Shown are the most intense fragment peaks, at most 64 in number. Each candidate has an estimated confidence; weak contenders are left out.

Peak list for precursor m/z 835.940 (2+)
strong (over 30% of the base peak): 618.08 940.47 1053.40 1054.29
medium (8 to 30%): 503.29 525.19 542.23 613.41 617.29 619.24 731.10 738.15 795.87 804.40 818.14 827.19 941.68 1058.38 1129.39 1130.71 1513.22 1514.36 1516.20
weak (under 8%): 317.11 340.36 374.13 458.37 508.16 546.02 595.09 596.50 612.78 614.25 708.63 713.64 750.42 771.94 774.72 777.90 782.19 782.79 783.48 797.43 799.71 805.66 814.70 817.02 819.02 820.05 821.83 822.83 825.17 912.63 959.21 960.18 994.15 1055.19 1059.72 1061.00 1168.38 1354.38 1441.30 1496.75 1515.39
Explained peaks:
b(1)+ 317.11
b(2)+ 374.13
b(3)+ 503.29
y(5)-NH3+ 525.19
y(5)+ 542.23
y(6)-H2O+ 595.09
y(6)+ 613.41
y(6)+ iso1 614.25
b(4)+ 618.08
b(4)+ iso1 619.24
b(5)+ 731.10
y(9)+ 940.47
b(7)+ 959.21
b(7)+ iso1 960.18
y(10)+ 1053.40
y(10)+ iso1 1054.29
b(8)+ 1058.38
b(9)+ 1129.39
y(11)+ 1168.38
y(13)+ 1354.38
b(13)+ 1496.75
First choice: [TMT6plex]-SGEDLPMVAPGNVR
ID confidence: 99%
Not ruled out: nothing close
Modified residues: a TMT 6/10/11-plex tag on the N-terminus; Elemental formula: C68[13C]4H120N19[15N]O23S; Explained intensity: 62%; Backbone bonds with an ion: 9 of 13; Observed mass: 1669.865 Da; Residues whose order the peaks leave open: P6-M7, P10-V13

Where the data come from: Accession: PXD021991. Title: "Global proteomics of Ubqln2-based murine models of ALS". The study's record names Homo sapiens and Mus musculus. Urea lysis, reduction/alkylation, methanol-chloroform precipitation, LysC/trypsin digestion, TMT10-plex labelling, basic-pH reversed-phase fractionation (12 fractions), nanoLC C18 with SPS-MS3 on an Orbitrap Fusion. Experimental condition: material: hippocampus; tmt channels: Ubqln2 knockout and wild type littermates mixed; method: TMT10-plex SPS-MS3, Orbitrap Fusion; fraction: 11. Proteins were cut into peptides with trypsin. Spectra were acquired by CID fragmentation. Fragment masses are of low resolution, good to about 0.5 m/z.